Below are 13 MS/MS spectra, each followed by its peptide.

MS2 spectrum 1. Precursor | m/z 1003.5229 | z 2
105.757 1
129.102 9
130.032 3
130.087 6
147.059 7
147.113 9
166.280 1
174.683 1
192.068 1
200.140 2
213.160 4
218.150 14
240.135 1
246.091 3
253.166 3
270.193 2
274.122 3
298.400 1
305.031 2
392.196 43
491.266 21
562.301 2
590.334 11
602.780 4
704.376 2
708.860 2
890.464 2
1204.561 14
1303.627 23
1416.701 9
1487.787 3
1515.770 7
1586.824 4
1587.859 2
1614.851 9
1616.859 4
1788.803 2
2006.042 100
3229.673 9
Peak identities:
m/z 2006.042: precursor
m/z 392.196: y3
m/z 1303.627: b12
m/z 491.266: y4
m/z 1204.561: b11
m/z 218.150: y2
m/z 590.334: y5
m/z 1614.851: b15
m/z 129.102: y1-H2O
m/z 147.113: y1
m/z 1416.701: b13
m/z 1515.770: b14
m/z 130.087: y1-NH3
m/z 602.780: b11^2+
m/z 213.160: int. VI
m/z 1487.787: a14
m/z 253.166: b2-NH3
m/z 246.091: int. C[+71.0371]A
m/z 274.122: int. VC[+71.0371]
m/z 562.301: b4
m/z 270.193: b2
m/z 708.860: b13^2+
m/z 704.376: b6
m/z 200.140: y2-H2O
Plausible peptides: {"IREYAAGENAEVIVVC[+71.0371]AK": "fairly confident, 90%"}
Protein: Ribosome-binding ATPase YchF (ychF, P37518); Species: Bacillus subtilis; Precursor neutral mass: 2005.031 Da

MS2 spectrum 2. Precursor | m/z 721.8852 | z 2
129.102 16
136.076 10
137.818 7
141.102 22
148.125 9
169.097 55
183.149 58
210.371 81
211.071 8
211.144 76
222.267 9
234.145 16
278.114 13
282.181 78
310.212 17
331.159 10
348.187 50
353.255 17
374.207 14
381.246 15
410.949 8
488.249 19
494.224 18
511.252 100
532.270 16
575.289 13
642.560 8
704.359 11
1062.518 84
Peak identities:
m/z 1062.518: y11
m/z 282.181: b3
m/z 169.097: b2
m/z 141.102: a2
m/z 310.212: int. PLV
m/z 353.255: a4
m/z 129.102: y1-H2O
m/z 532.270: y6
m/z 381.246: b4
m/z 136.076: Y immonium
Plausible peptides: {"APLVPAAYQGPSSGK": "fairly confident, 90%"}
Precursor mass error: -0.5 ppm; Explained intensity: 38%; Backbone bonds with an ion: 4 of 14; Protein: 1-acyl-sn-glycerol-3-phosphate acyltransferase (plsC, O07584); Species: Bacillus subtilis; Precursor neutral mass: 1441.756 Da; Residues whose order the peaks leave open: A1-P2, P5-Q9, G10-K15

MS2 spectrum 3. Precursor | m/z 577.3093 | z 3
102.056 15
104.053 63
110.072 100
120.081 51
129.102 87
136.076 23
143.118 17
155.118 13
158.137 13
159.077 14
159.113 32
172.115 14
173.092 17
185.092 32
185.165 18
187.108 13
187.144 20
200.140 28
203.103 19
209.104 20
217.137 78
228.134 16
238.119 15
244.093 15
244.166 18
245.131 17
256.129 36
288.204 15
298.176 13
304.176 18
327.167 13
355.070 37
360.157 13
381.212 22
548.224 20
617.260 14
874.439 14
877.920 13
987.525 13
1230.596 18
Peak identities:
m/z 110.072: H immonium
m/z 129.102: y1-H2O
m/z 120.081: F immonium
m/z 381.212: y3
m/z 1230.596: y11
m/z 228.134: int. LGG
m/z 244.093: int. GGE
m/z 102.056: E immonium
m/z 874.439: y7
m/z 987.525: y8
Plausible peptides: {"AITTLGGELENIHSFK": "fairly confident, 90%"}
Precursor mass error: +0.8 ppm; Explained intensity: 34%; Backbone bonds with an ion: 4 of 15; Protein: Ribosomal RNA small subunit methyltransferase G (rsmG, P25813); Species: Bacillus subtilis; Precursor neutral mass: 1728.906 Da; Residues whose order the peaks leave open: A1-L5, G6-E8, E10-H13, S14-K16

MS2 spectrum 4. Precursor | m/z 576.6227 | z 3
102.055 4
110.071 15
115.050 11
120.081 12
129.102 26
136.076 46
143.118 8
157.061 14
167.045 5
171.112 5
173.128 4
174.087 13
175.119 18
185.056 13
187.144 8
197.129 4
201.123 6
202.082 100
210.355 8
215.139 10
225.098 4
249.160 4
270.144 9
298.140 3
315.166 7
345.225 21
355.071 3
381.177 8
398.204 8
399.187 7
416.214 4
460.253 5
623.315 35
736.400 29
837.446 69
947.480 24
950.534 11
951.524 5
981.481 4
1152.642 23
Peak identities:
m/z 202.082: b2
m/z 947.480: y8
m/z 175.119: y1
m/z 110.071: H immonium
m/z 185.056: b2-NH3
m/z 174.087: a2
m/z 315.166: b3
m/z 102.055: E immonium
m/z 298.140: b3-NH3
Plausible peptides: {"NSIIESHPMVLNSMR": "fairly confident, 90%"}
Precursor mass error: -1.8 ppm; Explained intensity: 32%; Backbone bonds with an ion: 4 of 14; Protein: Xylose repressor (xylR, P94490); Species: Bacillus subtilis; Precursor neutral mass: 1726.846 Da; Residues whose order the peaks leave open: N1-S2, I4-H7, P8-M14

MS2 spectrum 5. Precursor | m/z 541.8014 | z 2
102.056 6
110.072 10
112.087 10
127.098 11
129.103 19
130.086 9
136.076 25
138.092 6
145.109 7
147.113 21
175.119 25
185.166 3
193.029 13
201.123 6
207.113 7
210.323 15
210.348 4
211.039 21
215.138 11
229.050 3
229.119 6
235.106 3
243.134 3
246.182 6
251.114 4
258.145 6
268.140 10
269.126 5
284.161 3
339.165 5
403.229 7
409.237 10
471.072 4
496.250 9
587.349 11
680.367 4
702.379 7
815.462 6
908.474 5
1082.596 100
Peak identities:
m/z 1082.596: precursor
m/z 175.119: y1
m/z 587.349: y5
m/z 268.140: b2
m/z 112.087: R-NH3 immonium
m/z 496.250: b4
m/z 815.462: y7
m/z 102.056: E immonium
m/z 908.474: b8
m/z 251.114: b2-NH3
Plausible peptides: {"[-17.0265]-QRDLLIEGR": "fairly confident, 90%"}
Precursor mass error: +0.2 ppm; Explained intensity: 42%; Backbone bonds with an ion: 3 of 8; Protein: Glutamate synthase [NADPH] small chain (gltB, O34399); Species: Bacillus subtilis; Precursor neutral mass: 1081.588 Da; Residues whose order the peaks leave open: Q1-R2, D3-L4, L5-G8

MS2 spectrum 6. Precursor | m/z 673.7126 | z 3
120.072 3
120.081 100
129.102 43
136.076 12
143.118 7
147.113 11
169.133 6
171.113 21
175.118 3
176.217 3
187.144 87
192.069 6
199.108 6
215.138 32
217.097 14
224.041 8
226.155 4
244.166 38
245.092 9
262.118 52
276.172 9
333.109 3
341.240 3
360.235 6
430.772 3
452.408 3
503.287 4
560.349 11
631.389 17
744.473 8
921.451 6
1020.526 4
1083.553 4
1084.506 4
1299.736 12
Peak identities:
m/z 120.081: F immonium
m/z 187.144: a2
m/z 129.102: y1-H2O
m/z 215.138: b2
m/z 171.113: int. LG
m/z 631.389: y6
m/z 1299.736: y13
m/z 147.113: y1
m/z 560.349: y5
m/z 276.172: int. FK
m/z 744.473: y7
m/z 143.118: int. LG-CO
m/z 360.235: y3
m/z 226.155: int. KP
Plausible peptides: {"TLETFKPVNSGTLASLGRK": "fairly confident, 90%"}
Precursor mass error: -0.0 ppm; Explained intensity: 65%; Backbone bonds with an ion: 7 of 18; Protein: NADH dehydrogenase-like protein YjlD (yjlD, P80861); Species: Bacillus subtilis; Precursor neutral mass: 2018.116 Da; Residues whose order the peaks leave open: T1-L2, E3-K6, P7-T12, S15-L16, G17-R18

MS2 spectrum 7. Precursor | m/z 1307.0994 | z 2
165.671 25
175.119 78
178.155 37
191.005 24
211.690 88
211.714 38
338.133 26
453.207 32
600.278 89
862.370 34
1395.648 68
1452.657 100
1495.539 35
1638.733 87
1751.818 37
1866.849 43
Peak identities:
m/z 1452.657: y13
m/z 600.278: y4
m/z 1638.733: y15
m/z 175.119: y1
m/z 1395.648: y12
m/z 1866.849: y17
m/z 1751.818: y16
m/z 862.370: b7
m/z 453.207: y3
Plausible peptides: {"LEGNFWDIGEGPSGPNTEIFYDR": "fairly confident, 90%"}
Precursor mass error: +0.9 ppm; Explained intensity: 68%; Backbone bonds with an ion: 8 of 22; Protein: Alanine--tRNA ligase (alaS, O34526); Species: Bacillus subtilis; Precursor neutral mass: 2612.184 Da; Residues whose order the peaks leave open: L1-W6, G9-E10, P12-I19, Y21-D22

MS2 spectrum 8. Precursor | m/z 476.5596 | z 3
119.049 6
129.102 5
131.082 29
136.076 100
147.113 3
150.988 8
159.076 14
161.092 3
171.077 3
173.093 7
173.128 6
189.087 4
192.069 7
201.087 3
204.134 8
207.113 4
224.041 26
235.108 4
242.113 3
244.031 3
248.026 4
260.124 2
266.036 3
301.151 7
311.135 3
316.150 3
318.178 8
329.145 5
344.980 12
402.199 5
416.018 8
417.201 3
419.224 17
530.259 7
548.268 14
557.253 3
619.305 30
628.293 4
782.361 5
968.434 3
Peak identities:
m/z 136.076: Y immonium
m/z 619.305: y6
m/z 131.082: a2
m/z 419.224: y4
m/z 548.268: y5
m/z 159.076: b2
m/z 204.134: y2
m/z 318.178: y3
m/z 301.151: y3-NH3
m/z 530.259: y5-H2O
m/z 173.093: int. AT
m/z 782.361: y7
m/z 402.199: y4-NH3
m/z 329.145: b4-H2O
m/z 129.102: y1-H2O
m/z 628.293: b7-H2O
m/z 207.113: int. AY-CO
m/z 235.108: int. AY
m/z 189.087: int. TS
m/z 201.087: int. AE
m/z 242.113: b3-H2O
m/z 557.253: b6-H2O
m/z 147.113: y1
m/z 161.092: int. TS-CO
m/z 417.201: int. TSID
m/z 968.434: y9
m/z 171.077: int. TS-H2O
m/z 316.150: int. SID
m/z 260.124: b3
Plausible peptides: {"SATSIDAYAETNGK": "confident, 99%"}
Precursor mass error: -0.4 ppm; Explained intensity: 78%; Backbone bonds with an ion: 10 of 13; Protein: Cell wall-binding protein YqgA (yqgA, P54484); Species: Bacillus subtilis; Precursor neutral mass: 1426.657 Da; Residues whose order the peaks leave open: S1-A2, S4-I5, D6-A7

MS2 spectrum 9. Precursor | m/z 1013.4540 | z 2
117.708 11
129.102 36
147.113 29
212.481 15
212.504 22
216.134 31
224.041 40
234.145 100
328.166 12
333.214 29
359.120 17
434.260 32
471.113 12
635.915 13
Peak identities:
m/z 234.145: y2
m/z 129.102: y1-H2O
m/z 434.260: y4
m/z 216.134: y2-H2O
m/z 333.214: y3
m/z 147.113: y1
m/z 359.120: b4
Plausible peptides: {"DGGELYQRADDNEETVSK": "fairly confident, 90%"}
Precursor mass error: +0.6 ppm; Explained intensity: 69%; Backbone bonds with an ion: 5 of 17; Protein: Adenylate kinase (adk, P16304); Species: Bacillus subtilis; Precursor neutral mass: 2024.893 Da; Residues whose order the peaks leave open: D1-E4, L5-E14

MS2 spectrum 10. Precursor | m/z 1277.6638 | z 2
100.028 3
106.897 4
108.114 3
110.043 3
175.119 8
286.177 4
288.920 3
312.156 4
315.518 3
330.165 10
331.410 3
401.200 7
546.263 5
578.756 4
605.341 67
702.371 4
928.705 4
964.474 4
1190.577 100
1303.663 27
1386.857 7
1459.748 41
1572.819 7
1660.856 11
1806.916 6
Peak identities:
m/z 1190.577: y11
m/z 605.341: y5
m/z 1459.748: y14
m/z 1303.663: y12
m/z 330.165: b3
m/z 175.119: y1
m/z 401.200: int. DTIA
m/z 1572.819: y15
m/z 1806.916: y17
m/z 964.474: b9-H2O
m/z 312.156: b3-H2O
m/z 286.177: int. TIA
Plausible peptides: {"LDTIASFFSIGVIPTGSQDPYGLR": "fairly confident, 90%"}
Precursor mass error: +0.6 ppm; Explained intensity: 83%; Backbone bonds with an ion: 8 of 23; Protein: Glycine--tRNA ligase beta subunit (glyS, P54381); Species: Bacillus subtilis; Precursor neutral mass: 2553.313 Da; Residues whose order the peaks leave open: L1-T3, I4-F7, F8-S9, G11-V12, P14-D19, P20-L23

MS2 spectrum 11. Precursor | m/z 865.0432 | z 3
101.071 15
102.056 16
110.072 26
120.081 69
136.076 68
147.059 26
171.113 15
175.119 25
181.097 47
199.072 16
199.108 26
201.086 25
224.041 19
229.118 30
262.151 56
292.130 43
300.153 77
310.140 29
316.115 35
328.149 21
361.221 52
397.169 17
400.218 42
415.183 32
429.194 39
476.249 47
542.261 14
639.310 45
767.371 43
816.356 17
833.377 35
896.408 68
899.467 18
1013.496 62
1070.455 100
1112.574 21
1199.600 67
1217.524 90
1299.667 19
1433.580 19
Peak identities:
m/z 1070.455: y8
m/z 1217.524: y9
m/z 120.081: F immonium
m/z 896.408: y7
m/z 136.076: Y immonium
m/z 262.151: y2
m/z 361.221: y3
m/z 181.097: int. PT-H2O
m/z 476.249: y4
m/z 639.310: y5
m/z 767.371: y6
m/z 292.130: b2
m/z 833.377: b7
m/z 415.183: int. PTES
m/z 310.140: int. PTE-H2O
m/z 199.108: int. PT
m/z 175.119: y1
m/z 328.149: int. PTE
m/z 1433.580: y11
m/z 816.356: b7-NH3
m/z 102.056: E immonium
m/z 171.113: int. PT-CO
m/z 101.071: Q immonium
Plausible peptides: {"YQANDQLPTESEFC[+71.0371]EQYDVSR": "fairly confident, 90%"}
Protein: HTH-type transcriptional repressor GamR (gamR, O31459); Species: Bacillus subtilis; Precursor neutral mass: 2592.108 Da

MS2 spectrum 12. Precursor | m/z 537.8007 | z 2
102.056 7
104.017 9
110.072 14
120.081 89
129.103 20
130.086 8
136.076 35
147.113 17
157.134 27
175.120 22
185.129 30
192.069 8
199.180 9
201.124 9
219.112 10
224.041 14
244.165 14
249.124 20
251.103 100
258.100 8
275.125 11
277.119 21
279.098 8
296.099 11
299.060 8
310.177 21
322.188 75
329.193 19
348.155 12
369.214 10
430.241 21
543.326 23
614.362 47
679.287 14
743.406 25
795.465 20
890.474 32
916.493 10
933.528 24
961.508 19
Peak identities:
m/z 120.081: F immonium
m/z 614.362: y6
m/z 890.474: y8
m/z 185.129: b2
m/z 157.134: a2
m/z 743.406: y7
m/z 543.326: y5
m/z 175.120: y1
m/z 430.241: y4
m/z 329.193: y3
m/z 961.508: y9
m/z 348.155: int. AFE
m/z 369.214: int. LTPG
m/z 102.056: E immonium
Plausible peptides: {"IAFEALTPGR": "confident, 99%"}
Precursor mass error: -0.1 ppm; Explained intensity: 43%; Backbone bonds with an ion: 8 of 9; Protein: Uncharacterized protein YdeI (ydeI, P96666); Species: Bacillus subtilis; Precursor neutral mass: 1073.587 Da; Residues whose order the peaks leave open: P8-G9

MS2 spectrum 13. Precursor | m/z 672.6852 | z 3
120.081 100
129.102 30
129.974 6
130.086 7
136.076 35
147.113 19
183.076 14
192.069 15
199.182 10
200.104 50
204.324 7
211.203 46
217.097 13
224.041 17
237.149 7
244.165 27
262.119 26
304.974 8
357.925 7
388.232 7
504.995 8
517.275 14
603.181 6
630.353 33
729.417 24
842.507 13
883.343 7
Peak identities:
m/z 200.104: b2
m/z 630.353: y5
m/z 729.417: y6
m/z 517.275: y4
m/z 183.076: b2-NH3
m/z 842.507: y7
m/z 388.232: y3
Plausible peptides: {"AQISEMKDGDVLVLENVR": "fairly confident, 90%"}
Precursor mass error: -1.0 ppm; Explained intensity: 28%; Backbone bonds with an ion: 6 of 17; Protein: Phosphoglycerate kinase (pgk, P40924); Species: Bacillus subtilis; Precursor neutral mass: 2015.034 Da; Residues whose order the peaks leave open: A1-Q2, I3-V11, N16-R18

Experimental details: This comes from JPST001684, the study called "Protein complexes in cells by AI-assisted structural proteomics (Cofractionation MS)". The sample was sourced from Bacillus subtilis subsp. subtilis str. 168. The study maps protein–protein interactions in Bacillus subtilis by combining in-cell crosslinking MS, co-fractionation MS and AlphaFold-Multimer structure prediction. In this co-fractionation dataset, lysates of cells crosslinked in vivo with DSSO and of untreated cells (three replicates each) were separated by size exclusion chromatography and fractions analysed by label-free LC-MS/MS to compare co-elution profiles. The sample was digested using trypsin. Measured on Q Exactive.